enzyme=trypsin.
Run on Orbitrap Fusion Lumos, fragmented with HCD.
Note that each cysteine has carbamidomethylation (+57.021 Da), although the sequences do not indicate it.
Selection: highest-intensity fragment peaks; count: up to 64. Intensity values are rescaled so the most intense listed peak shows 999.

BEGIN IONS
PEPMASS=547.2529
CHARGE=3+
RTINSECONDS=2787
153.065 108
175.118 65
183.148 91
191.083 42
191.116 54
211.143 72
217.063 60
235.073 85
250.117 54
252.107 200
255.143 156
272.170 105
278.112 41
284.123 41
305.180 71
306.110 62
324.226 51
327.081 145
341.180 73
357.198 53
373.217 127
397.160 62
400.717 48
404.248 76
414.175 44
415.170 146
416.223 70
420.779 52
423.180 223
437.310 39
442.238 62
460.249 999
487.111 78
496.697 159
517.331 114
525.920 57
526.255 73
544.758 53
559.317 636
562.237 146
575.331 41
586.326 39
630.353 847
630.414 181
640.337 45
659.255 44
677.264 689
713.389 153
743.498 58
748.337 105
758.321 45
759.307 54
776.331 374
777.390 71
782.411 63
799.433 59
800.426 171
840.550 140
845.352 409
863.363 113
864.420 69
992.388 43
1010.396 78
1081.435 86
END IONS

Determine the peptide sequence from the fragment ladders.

Precursor m/z 547.2529 at 3+ works out to 1638.737 Da neutral mass.

y ions read from the C-terminal end; the starting point is water plus a proton (19.018):
y1 175.118: +156.100 = R
y2 272.170: +97.052 = P
y3 373.217: +101.047 = T
y4 460.249: +87.032 = S
y5 559.317: +99.068 = V
y6 630.353: +71.036 = A
y7 777.390: +147.037 = M(+15.99)
y8 864.420: +87.030 = S
Subtract the last y ion from the whole peptide (MH+): 775.32 = a gap, left open

b ladder from the N-terminus, baseline proton = 1.007:
b2 252.107: +251.100 = a mass that would fit H + N
b3 415.170: +163.063 = Y
b4 562.237: +147.067 = F
b5 677.264: +115.027 = D
b6 776.331: +99.067 = V
b7 863.363: +87.032 = S
b8 1010.396: +147.033 = M(+15.99)
b9 1081.435: +71.039 = A

Result: [gap 251.100]YFDVSM(+15.99)AVSTPR, incomplete where a mass is shown.

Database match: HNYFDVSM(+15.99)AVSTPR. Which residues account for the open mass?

251.100: HN, 251.102 by calculation
Calculated mass 1638.746 Da; observed 1638.737 Da.

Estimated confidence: secure
Peak identities: y_4 = 460.249 | y_6 = 630.353 | b_5 = 677.264 | y_5 = 559.317 | b_7-H2O = 845.352 | b_6 = 776.331 | b_7-H2O++ = 423.180 | b_2 = 252.107 | y_8-CH4SO = 800.426 | b_8-H2O++ = 496.697 | y_2-NH3 = 255.143 | y_7-CH4SO = 713.389 | b_3 = 415.170 | b_4 = 562.237 | y_3 = 373.217 | b_7 = 863.363 | y_2 = 272.170 | a_6 = 748.337 | b_9 = 1081.435 | int(SM(+15.99)) = 235.073 | b_8 = 1010.396 | parent-CH4SO+++ isotope = 526.255 | y_7 = 777.390 | y_8 = 864.420 | y_1 = 175.118 | int(SM(+15.99)A) = 306.110 | b_3-H2O = 397.160 | y_4-H2O = 442.238 | int(SM(+15.99)-H2O) = 217.063 | parent-CH4SO+++ = 525.920 | int(NY-CO) = 250.117 | b_6-NH3 = 759.307 | b_6-H2O = 758.321 | b_5-H2O = 659.255 | b_8-H2O = 992.388 | int(NY) = 278.112